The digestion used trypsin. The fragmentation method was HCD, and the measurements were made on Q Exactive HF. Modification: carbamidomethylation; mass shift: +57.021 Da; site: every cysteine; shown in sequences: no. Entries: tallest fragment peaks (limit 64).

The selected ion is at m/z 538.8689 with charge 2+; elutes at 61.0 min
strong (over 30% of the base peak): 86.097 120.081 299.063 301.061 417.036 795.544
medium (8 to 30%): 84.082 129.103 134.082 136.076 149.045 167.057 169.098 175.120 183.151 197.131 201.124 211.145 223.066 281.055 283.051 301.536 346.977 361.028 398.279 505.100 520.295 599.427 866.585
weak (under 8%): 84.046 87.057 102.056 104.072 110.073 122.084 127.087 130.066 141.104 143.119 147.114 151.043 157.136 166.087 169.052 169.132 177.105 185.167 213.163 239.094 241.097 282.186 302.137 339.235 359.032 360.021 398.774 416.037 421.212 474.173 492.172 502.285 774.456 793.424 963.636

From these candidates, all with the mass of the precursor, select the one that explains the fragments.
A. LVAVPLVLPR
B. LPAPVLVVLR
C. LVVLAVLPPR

LPAPVLVVLR, choice B.

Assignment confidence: 99%
Labelled peaks:
175.120  y1
599.427  y5
795.544  y7
398.279  y7++
866.585  y8
963.636  y9
211.145  b2
282.186  b3
183.151  a2
86.097  imm(L/I)